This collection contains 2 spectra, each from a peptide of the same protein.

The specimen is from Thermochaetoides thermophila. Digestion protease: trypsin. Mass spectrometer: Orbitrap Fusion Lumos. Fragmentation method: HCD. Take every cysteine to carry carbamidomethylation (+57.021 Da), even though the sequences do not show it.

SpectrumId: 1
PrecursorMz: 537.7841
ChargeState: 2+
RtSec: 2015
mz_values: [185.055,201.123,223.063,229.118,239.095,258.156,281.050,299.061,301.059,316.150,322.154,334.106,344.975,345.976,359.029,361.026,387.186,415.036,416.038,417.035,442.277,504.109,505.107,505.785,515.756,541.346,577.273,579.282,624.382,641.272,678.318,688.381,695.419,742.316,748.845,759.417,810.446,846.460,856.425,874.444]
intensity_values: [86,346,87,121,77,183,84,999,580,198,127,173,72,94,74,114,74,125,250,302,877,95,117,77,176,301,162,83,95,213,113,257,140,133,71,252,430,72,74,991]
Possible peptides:
  SIDAM[Oxidation]VPIGR	99%
Peak annotations:
ion	m/z
y4	442.277
y5	541.346
y6	688.381
y7	759.417
y8	874.444
b2	201.123
b3	316.150
b4	387.186
y6-CH4SO	624.382
y7-CH4SO	695.419
y8-CH4SO	810.446
p-CH4SO(2+)	505.785
DAM[Oxidation] internal	334.106

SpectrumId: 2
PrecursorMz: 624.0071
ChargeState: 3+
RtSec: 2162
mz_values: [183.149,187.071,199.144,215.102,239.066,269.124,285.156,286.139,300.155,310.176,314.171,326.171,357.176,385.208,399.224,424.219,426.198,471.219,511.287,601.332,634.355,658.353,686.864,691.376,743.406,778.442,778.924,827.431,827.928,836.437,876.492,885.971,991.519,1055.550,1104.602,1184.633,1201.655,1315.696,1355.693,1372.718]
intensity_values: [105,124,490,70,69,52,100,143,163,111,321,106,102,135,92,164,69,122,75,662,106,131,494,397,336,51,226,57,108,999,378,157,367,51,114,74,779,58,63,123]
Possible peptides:
  VVDALGNPIDGKGPINYK	99%
Peak annotations:
ion	m/z
y2	310.176
y3	424.219
y5	634.355
y6	691.376
y8	876.492
y9	991.519
y10	1104.602
y11	1201.655
y11(2+)	601.332
y12	1315.696
y12(2+)	658.353
y13	1372.718
y13(2+)	686.864
y14(2+)	743.406
y15(2+)	778.924
y16(2+)	836.437
y17(2+)	885.971
b2	199.144
b3	314.171
b4	385.208
y11-NH3	1184.633
y13-NH3	1355.693
y16-H2O(2+)	827.431
y16-NH3(2+)	827.928
DA internal	187.071
VD internal	215.102
GNP internal	269.124
LGN internal	285.156
VDA internal	286.139
DAL internal	300.155
PID internal	326.171
DALG internal	357.176
VDAL internal	399.224
PIDGK internal	511.287

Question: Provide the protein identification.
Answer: ATP synthase subunit alpha (CTHT_0073120, G0SHR7, Chaetomium thermophilum).

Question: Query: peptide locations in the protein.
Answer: VVDALGNPIDGKGPINYK (148-165), SIDAMVPIGR (193-202).

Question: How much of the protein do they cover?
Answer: Coverage 5% (28/552 residues).